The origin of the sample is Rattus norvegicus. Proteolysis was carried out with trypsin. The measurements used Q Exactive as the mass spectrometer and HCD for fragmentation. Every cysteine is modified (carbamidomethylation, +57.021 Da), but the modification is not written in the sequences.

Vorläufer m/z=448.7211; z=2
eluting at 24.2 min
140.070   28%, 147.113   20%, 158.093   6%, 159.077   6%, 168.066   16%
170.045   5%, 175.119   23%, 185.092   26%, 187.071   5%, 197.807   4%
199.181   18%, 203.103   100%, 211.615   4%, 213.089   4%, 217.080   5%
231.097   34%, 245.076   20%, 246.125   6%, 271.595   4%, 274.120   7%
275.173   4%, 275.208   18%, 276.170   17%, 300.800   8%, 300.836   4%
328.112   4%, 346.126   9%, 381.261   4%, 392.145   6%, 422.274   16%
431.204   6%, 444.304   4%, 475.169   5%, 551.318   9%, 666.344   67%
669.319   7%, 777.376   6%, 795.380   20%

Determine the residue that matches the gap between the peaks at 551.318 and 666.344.
The gap is 115.026, which matches aspartate (D), residue mass 115.027.

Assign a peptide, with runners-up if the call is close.
TEDEFKK, 99%

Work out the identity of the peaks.
* 147.113 = y(1)
* 275.208 = y(2)
* 422.274 = y(3)
* 551.318 = y(4)
* 666.344 = y(5)
* 795.380 = y(6)
* 231.097 = b(2)
* 346.126 = b(3)
* 475.169 = b(4)
* 777.376 = y(6)-18
* 213.089 = b(2)-18
* 328.112 = b(3)-18
* 203.103 = a(2)
* 217.080 = internal ED-28
* 245.076 = internal ED
* 276.170 = internal FK
* 392.145 = internal DEF

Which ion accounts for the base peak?
Peak at m/z 203.103, assigned a(2): the first 2 residues (TE), charge 1+, minus CO.

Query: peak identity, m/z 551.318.
The signal at m/z 551.318 corresponds to y(4), namely the last 4 residues (EFKK), charge 1+.